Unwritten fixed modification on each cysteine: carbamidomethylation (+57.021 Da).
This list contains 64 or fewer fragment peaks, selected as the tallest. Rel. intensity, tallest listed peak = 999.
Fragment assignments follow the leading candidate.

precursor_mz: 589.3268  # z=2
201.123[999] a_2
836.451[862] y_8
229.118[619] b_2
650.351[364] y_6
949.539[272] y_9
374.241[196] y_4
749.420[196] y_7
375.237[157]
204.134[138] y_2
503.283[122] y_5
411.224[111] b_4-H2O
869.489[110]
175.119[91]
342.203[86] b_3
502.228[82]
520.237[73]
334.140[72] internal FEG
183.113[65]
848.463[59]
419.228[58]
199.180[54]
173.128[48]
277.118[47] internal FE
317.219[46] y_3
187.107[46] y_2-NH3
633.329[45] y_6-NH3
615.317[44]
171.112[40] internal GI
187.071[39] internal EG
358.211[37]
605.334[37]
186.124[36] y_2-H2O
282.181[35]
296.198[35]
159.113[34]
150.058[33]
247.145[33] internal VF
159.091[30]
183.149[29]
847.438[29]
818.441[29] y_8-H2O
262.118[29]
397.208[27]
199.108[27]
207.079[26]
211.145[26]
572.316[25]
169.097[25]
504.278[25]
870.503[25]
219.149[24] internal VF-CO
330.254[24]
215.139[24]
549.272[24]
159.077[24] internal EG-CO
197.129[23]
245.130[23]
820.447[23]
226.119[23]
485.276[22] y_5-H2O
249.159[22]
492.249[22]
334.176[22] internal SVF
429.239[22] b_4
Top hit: DLISVFEGIGK
P(correct): 99%
Formula: C54H88N12O17; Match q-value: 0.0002; Measured neutral mass: 1176.639 Da; Termini: one end was not made by the enzyme; Stretches of unproven order: D1-L2, G10-K11

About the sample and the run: The sample was taken from Aquifex aeolicus. Conditions of this sample: strain: VF5; material: cells; medium: SME mineral medium with thiosulfate under H2/CO2; time: late exponential phase; extract: total protein extract (5% SDS), S-Trap digestion. Digestion: trypsin. Acquired on Q Exactive with HCD.